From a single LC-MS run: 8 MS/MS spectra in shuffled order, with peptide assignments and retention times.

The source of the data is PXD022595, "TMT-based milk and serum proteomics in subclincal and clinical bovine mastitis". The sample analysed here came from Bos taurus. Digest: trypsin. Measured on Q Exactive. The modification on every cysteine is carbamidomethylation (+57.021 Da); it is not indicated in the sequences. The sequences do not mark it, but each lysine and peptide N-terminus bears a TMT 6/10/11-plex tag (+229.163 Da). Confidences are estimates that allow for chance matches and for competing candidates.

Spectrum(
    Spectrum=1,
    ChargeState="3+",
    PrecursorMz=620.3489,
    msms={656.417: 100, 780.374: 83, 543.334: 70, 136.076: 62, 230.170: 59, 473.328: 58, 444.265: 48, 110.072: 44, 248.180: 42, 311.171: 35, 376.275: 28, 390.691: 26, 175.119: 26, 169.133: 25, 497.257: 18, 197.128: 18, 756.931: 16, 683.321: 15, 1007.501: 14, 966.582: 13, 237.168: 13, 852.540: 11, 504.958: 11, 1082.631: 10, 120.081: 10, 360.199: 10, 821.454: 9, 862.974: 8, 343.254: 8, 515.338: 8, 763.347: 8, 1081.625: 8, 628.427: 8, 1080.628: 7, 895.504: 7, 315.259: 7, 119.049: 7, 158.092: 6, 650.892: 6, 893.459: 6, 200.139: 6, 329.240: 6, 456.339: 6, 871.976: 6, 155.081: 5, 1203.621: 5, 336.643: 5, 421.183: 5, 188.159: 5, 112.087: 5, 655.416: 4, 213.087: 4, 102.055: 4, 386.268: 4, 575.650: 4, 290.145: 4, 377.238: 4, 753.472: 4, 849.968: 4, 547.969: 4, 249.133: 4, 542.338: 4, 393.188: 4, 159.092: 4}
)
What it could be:
  VDVIPVNLPGEHGQR [firm, 99%]
Labelled peaks: Imm-E = 102.055 | Imm-H = 110.072 | Imm-R-NH3 = 112.087 | PG internal = 155.081 | y1-NH3 = 158.092 | PV-CO internal = 169.133 | y1 = 175.119 | PV internal = 197.128 | cleaved tag = 230.170 | y4(2+) = 249.133 | PVN internal = 311.171 | b1 = 329.240 | y3 = 360.199 | y7(2+) = 390.691 | PGEH internal = 421.183 | b2 = 444.265 | y4 = 497.257 | a3 = 515.338 | b3 = 543.334 | a4 = 628.427 | b4 = 656.417 | y6 = 683.321 | b5 = 753.472 | y7-NH3 = 763.347 | y7 = 780.374 | b6 = 852.540 | y8 = 893.459 | b7 = 966.582 | y9 = 1007.501 | y11 = 1203.621
Eluted at 77.4 min

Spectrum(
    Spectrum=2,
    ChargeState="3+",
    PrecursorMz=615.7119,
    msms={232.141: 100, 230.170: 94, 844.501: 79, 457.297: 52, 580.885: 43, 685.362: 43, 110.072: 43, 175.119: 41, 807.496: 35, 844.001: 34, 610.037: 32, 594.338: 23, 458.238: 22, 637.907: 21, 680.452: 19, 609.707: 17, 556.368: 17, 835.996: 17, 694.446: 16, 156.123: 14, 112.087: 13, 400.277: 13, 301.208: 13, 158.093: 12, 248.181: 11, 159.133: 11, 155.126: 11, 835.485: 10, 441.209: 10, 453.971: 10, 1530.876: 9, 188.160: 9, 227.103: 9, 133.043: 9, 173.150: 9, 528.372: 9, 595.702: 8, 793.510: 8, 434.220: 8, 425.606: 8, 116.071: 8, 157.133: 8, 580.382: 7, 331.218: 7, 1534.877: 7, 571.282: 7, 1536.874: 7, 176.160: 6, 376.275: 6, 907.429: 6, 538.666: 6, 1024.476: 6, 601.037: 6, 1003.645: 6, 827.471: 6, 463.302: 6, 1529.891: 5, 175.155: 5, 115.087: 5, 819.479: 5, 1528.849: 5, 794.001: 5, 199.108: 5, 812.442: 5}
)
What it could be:
  TKKDNIPEGR [firm, 99%]
Labelled peaks: Imm-R-NH3 = 112.087 | y1-NH3 = 158.093 | y1 = 175.119 | cleaved tag = 230.170 | y2 = 232.141 | b1 = 331.218 | y4-NH3 = 441.209 | y4 = 458.238 | b4(2+) = 580.885 | precursor-H2O(3+) = 609.707 | precursor-NH3(3+) = 610.037 | b5(2+) = 637.907 | y6 = 685.362 | b6(2+) = 694.446 | b8(2+) = 807.496
Eluted at 50.9 min

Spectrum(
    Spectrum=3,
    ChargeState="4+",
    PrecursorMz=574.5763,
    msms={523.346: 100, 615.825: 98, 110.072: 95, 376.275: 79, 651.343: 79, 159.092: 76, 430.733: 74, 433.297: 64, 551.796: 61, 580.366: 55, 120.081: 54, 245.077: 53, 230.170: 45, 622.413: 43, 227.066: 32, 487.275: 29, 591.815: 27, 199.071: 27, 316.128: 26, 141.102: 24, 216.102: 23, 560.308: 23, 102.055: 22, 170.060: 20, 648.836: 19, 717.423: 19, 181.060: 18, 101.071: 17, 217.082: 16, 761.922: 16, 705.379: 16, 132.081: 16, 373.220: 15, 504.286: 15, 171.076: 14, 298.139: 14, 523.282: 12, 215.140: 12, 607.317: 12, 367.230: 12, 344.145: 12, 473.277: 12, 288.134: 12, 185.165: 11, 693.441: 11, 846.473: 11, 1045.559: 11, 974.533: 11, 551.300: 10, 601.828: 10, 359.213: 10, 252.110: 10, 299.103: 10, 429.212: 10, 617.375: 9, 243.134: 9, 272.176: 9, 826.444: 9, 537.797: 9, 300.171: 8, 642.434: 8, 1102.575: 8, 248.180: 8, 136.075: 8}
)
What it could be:
  HHLQDLEQALSTAVFK [firm, 99%]
Labelled peaks: Imm-Q = 101.071 | Imm-E = 102.055 | Imm-H = 110.072 | Imm-F = 120.081 | LE-CO internal = 215.140 | cleaved tag = 230.170 | LE internal = 243.134 | b1 = 367.230 | b4(2+) = 373.220 | y1 = 376.275 | b5(2+) = 430.733 | b6(2+) = 487.275 | b2 = 504.286 | y2 = 523.346 | b7(2+) = 551.796 | b8-NH3(2+) = 607.317 | b8(2+) = 615.825 | b3 = 617.375 | y3 = 622.413 | b9(2+) = 651.343 | b7 = 1102.575
Eluted at 102.5 min

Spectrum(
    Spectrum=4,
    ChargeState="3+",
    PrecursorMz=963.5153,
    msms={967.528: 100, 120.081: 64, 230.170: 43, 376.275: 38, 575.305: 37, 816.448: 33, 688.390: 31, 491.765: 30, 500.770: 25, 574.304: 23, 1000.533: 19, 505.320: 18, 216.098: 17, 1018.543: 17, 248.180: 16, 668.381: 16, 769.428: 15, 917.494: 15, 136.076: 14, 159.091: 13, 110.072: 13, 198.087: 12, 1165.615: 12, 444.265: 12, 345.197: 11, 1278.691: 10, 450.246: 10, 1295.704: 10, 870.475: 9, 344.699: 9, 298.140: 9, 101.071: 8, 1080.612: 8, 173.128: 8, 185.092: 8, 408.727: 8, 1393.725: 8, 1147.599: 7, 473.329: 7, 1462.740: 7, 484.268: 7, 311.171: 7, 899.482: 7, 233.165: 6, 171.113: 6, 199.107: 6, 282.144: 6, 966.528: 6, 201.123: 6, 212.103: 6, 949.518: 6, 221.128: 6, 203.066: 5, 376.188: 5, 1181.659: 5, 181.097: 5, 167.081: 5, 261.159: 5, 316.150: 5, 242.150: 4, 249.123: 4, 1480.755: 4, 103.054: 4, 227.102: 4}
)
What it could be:
  DVMLQTTFLDSINTLPTTYEK [firm, 99%]
Labelled peaks: Imm-Q = 101.071 | Imm-F = 120.081 | Imm-Y = 136.076 | PT-CO internal = 171.113 | SI-CO internal = 173.128 | PT-H2O internal = 181.097 | NT-H2O internal = 198.087 | PT internal = 199.107 | SI internal = 201.123 | DS internal = 203.066 | NT internal = 216.098 | TF-CO internal = 221.128 | cleaved tag = 230.170 | FL-CO internal = 233.165 | LQ internal = 242.150 | TF internal = 249.123 | FL internal = 261.159 | LDS-H2O internal = 298.140 | LDS internal = 316.150 | b1 = 345.197 | FLD internal = 376.188 | y1 = 376.275 | b2 = 444.265 | y6(2+) = 484.268 | y2 = 505.320 | b3 = 575.305 | y3 = 668.381 | b4 = 688.390 | y4 = 769.428 | b5 = 816.448 | y5 = 870.475 | b6-H2O = 899.482 | b6 = 917.494 | y6-H2O = 949.518 | y6 = 967.528 | b7-H2O = 1000.533 | b7 = 1018.543 | y7 = 1080.612 | b8-H2O = 1147.599 | b8 = 1165.615 | y8 = 1181.659 | b9 = 1278.691 | y9 = 1295.704 | b10 = 1393.725 | b11-H2O = 1462.740 | b11 = 1480.755
Eluted at 107.4 min

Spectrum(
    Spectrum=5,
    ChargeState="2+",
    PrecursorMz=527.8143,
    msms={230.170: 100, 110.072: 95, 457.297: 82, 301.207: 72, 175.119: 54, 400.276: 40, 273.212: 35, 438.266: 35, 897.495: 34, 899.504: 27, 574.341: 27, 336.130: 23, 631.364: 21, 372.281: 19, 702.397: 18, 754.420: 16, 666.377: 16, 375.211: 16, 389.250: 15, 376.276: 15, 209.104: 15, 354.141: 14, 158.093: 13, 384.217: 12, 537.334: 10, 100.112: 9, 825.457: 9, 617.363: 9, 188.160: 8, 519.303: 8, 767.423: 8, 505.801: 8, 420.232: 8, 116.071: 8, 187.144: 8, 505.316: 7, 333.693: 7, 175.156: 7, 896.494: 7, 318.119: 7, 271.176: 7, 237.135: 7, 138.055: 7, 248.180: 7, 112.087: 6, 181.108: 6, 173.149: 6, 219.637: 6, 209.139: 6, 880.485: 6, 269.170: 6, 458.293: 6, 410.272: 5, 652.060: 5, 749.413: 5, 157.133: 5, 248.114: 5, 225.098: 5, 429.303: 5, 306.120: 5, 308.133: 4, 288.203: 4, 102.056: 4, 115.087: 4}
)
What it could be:
  AHVETLR [firm, 99%]
Labelled peaks: Imm-E = 102.056 | Imm-H = 110.072 | Imm-R-NH3 = 112.087 | y1-NH3 = 158.093 | y1 = 175.119 | HV-CO internal = 209.139 | cleaved tag = 230.170 | HV internal = 237.135 | y2-NH3 = 271.176 | a1 = 273.212 | y2 = 288.203 | b1 = 301.207 | b4(2+) = 333.693 | b5-H2O(2+) = 375.211 | b5(2+) = 384.217 | y3 = 389.250 | a2 = 410.272 | b2 = 438.266 | precursor-NH3(2+) = 519.303 | b3 = 537.334 | y5 = 617.363 | b4 = 666.377 | b5-H2O = 749.413 | y6 = 754.420 | b5 = 767.423
Eluted at 49.5 min

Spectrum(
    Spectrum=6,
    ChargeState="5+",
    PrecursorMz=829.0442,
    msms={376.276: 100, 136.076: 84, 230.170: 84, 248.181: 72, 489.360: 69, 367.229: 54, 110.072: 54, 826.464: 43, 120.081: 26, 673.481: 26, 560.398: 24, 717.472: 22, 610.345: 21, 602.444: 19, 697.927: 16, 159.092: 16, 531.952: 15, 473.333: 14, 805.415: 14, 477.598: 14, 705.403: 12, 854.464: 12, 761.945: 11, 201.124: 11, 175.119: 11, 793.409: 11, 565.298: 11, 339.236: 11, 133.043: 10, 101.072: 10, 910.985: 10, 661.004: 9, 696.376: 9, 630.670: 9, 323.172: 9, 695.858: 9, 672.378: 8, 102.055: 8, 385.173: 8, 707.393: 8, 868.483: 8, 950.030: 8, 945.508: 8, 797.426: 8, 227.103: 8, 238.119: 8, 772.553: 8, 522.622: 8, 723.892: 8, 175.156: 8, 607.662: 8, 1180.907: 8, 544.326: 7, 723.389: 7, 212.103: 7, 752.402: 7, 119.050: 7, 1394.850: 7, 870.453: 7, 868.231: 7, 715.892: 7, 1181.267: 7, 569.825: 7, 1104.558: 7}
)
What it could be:
  HPPEDGKPNYLNCYVYGFHPPQIEIDLLK [firm, 99%]
Labelled peaks: Imm-Q = 101.072 | Imm-E = 102.055 | Imm-H = 110.072 | Imm-F = 120.081 | Imm-C(cam) = 133.043 | Imm-Y = 136.076 | PN internal = 212.103 | PE internal = 227.103 | cleaved tag = 230.170 | PPQ internal = 323.172 | a1 = 339.236 | b1 = 367.229 | y1 = 376.276 | b9(3+) = 477.598 | y2 = 489.360 | b10(3+) = 531.952 | PPQIE internal = 565.298 | y3 = 602.444 | b12(3+) = 607.662 | b7(2+) = 610.345 | b13(3+) = 661.004 | y10(2+) = 697.927 | b9(2+) = 715.892 | y4 = 717.472 | b10(2+) = 797.426 | b12(2+) = 910.985 | y14(2+) = 950.030 | b24(3+) = 1104.558 | y10 = 1394.850
Eluted at 97.6 min

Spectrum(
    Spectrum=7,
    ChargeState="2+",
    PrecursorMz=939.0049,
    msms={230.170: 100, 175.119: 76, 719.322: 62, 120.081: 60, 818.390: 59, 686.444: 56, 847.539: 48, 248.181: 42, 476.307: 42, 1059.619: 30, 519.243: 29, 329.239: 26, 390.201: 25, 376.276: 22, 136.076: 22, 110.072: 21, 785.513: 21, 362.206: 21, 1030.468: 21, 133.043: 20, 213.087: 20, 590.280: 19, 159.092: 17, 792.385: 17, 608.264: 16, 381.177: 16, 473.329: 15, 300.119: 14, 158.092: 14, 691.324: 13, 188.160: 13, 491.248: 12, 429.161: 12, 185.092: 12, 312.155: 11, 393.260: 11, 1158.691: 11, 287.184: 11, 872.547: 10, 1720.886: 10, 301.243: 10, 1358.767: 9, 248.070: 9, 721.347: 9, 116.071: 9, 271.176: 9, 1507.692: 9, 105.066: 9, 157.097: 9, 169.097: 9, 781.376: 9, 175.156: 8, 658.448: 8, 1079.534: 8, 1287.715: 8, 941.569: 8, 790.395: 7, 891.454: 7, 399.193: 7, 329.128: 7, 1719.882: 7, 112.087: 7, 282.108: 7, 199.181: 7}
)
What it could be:
  CEAEVPDVSFLLLR [firm, 99%]
Labelled peaks: Imm-R-NH3 = 112.087 | Imm-F = 120.081 | Imm-C(cam) = 133.043 | y1-NH3 = 158.092 | y1 = 175.119 | PD-CO internal = 185.092 | PD internal = 213.087 | cleaved tag = 230.170 | y2-NH3 = 271.176 | VPD internal = 312.155 | a1 = 362.206 | b1 = 390.201 | a2 = 491.248 | b2 = 519.243 | b3 = 590.280 | a4 = 691.324 | b4 = 719.322 | a5 = 790.395 | b5 = 818.390 | y7 = 847.539 | b7 = 1030.468 | y9 = 1059.619 | y10 = 1158.691 | y12 = 1358.767
Eluted at 102.9 min

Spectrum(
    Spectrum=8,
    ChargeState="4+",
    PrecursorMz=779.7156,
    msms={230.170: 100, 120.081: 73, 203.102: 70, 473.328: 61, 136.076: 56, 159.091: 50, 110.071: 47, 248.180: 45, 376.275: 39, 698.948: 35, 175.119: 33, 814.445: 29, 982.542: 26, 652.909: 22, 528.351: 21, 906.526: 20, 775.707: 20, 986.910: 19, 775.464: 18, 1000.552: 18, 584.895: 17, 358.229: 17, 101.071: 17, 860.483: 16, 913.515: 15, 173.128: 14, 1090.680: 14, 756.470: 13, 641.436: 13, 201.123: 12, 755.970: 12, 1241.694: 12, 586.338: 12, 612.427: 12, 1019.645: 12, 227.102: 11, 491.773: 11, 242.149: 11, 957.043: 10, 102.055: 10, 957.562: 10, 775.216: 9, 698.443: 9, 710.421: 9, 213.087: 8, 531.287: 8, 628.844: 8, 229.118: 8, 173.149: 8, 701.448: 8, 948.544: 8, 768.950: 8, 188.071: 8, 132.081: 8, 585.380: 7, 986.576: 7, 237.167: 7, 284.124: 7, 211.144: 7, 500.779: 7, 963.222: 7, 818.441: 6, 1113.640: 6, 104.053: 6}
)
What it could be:
  QLNLKLLDNWDTLASTLSKVR [firm, 99%]
Labelled peaks: Imm-Q = 101.071 | Imm-W = 159.091 | y1 = 175.119 | cleaved tag = 230.170 | b1 = 358.229 | b5(2+) = 528.351 | b6(2+) = 584.895 | b7(2+) = 641.436 | y10(2+) = 652.909 | b4 = 698.443 | b8(2+) = 698.948 | y4-NH3 = 701.448 | y11(2+) = 710.421 | b9(2+) = 755.970 | b9(2+)+i = 756.470 | precursor-H2O(4+) = 775.216 | precursor-NH3(4+) = 775.464 | y13(2+) = 860.483 | b11(2+) = 906.526 | b12-NH3(2+) = 948.544 | b12(2+) = 957.043 | y7 = 1019.645 | y8 = 1090.680
Eluted at 106.6 min